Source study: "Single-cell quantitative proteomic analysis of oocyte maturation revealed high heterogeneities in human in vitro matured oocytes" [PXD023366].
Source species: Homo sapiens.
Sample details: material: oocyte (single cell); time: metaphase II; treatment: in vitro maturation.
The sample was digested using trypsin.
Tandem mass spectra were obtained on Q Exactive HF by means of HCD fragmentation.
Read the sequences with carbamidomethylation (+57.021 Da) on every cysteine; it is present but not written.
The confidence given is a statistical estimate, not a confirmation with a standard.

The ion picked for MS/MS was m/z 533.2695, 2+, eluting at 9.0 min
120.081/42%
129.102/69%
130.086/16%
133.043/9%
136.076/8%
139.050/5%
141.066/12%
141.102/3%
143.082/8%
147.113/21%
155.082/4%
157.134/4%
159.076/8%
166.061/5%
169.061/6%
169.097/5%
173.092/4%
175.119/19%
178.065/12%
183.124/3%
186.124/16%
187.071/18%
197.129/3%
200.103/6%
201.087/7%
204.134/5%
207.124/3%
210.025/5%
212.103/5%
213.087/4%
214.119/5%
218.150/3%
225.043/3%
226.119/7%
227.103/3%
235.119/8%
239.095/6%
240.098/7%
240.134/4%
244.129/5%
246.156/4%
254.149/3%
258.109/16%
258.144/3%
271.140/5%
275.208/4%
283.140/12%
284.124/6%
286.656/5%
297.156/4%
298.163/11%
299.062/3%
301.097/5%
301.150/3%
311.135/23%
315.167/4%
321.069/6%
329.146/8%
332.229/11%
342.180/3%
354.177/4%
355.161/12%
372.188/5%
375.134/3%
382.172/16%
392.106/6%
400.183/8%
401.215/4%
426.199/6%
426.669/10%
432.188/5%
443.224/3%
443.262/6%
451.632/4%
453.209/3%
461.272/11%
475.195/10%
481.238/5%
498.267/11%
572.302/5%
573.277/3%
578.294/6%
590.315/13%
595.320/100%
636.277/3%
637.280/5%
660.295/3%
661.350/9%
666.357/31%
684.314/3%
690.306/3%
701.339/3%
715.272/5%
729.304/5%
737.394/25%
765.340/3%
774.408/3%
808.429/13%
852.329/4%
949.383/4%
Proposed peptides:
  EGAAAAPPPER (confidence 0.99)
Mods: none; Elemental formula: C45H72N14O16; Monoisotopic mass: 1064.5251 Da; Mass error: -0.6 ppm; Explained intensity: 40%; Backbone bonds with an ion: 8 of 10; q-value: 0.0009; Protein match: Endoplasmic reticulum metallopeptidase 1 (ERMP1, Q7Z2K6); Location: 21-31; Order taken from the database: E1-G2, P9-E10
Interpreted peaks:
  159.076 a2
  169.061 b2-H2O
  175.119 y1
  187.071 b2
  200.103 internal GAA
  214.119 internal AAA
  240.098 b3-H2O
  240.134 internal AAP
  258.109 b3
  271.140 internal GAAA
  298.163 y5^2+
  301.150 a4
  311.135 b4-H2O
  329.146 b4
  372.188 a5
  382.172 b5-H2O
  400.183 b5
  401.215 y3
  453.209 b6-H2O
  481.238 y4-NH3
  498.267 y4
  578.294 y5-NH3
  595.320 y5
  666.357 y6
  737.394 y7
  808.429 y8